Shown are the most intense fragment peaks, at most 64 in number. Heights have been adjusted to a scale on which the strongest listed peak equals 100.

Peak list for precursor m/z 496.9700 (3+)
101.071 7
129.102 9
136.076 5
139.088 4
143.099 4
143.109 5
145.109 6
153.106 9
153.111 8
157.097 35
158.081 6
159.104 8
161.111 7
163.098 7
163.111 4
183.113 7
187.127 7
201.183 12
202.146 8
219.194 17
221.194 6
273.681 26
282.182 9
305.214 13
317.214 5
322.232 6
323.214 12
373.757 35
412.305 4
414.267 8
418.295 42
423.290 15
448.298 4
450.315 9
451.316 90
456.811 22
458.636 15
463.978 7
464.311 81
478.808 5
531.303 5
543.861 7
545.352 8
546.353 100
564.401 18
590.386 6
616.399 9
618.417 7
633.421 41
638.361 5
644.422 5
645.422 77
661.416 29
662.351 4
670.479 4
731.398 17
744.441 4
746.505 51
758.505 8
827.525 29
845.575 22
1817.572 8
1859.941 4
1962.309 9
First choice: (itraq8)-LQVIS(ph)LK(itraq8) [99%]
Modifications: an iTRAQ 8-plex tag on the N-terminus, phosphorylation on S5 and an iTRAQ 8-plex tag on K7; Monoisotopic mass: 1487.8938 Da; Matched intensity: 61%; Cleavages seen: 6 of 6; Order not fixed by the main ion series: none
Peak assignments:
101.071 7 imm(Q)
129.102 9 n/a
136.076 5 n/a
139.088 4 n/a
143.099 4 n/a
143.109 5 n/a
145.109 6 n/a
153.106 9 n/a
153.111 8 n/a
157.097 35 n/a
158.081 6 n/a
159.104 8 n/a
161.111 7 n/a
163.098 7 n/a
163.111 4 n/a
183.113 7 n/a
187.127 7 n/a
201.183 12 n/a
202.146 8 n/a
219.194 17 n/a
221.194 6 n/a
273.681 26 n/a
282.182 9 n/a
305.214 13 tag ion
317.214 5 y3-H3PO4++
322.232 6 n/a
323.214 12 n/a
373.757 35 y4-H3PO4++
412.305 4 n/a
414.267 8 n/a
418.295 42 b1+
423.290 15 y5-H3PO4++
448.298 4 n/a
450.315 9 n/a
451.316 90 y1+
456.811 22 n/a
458.636 15 n/a
463.978 7 n/a
464.311 81 parent-H3PO4+++
478.808 5 n/a
531.303 5 n/a
543.861 7 n/a
545.352 8 n/a
546.353 100 b2+
564.401 18 y2+
590.386 6 n/a
616.399 9 n/a
618.417 7 n/a
633.421 41 y3-H3PO4+
638.361 5 n/a
644.422 5 n/a
645.422 77 b3+
661.416 29 n/a
662.351 4 n/a
670.479 4 n/a
731.398 17 y3+
744.441 4 n/a
746.505 51 y4-H3PO4+
758.505 8 b4+
827.525 29 b5-H3PO4+
845.575 22 y5-H3PO4+
1817.572 8 n/a
1859.941 4 n/a
1962.309 9 n/a

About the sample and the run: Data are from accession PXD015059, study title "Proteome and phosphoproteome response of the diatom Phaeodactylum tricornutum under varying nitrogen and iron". Source organism: Phaeodactylum tricornutum. Sample conditions: material: cells; fraction: fraction 2. The mass spectrometer was LTQ Orbitrap Velos.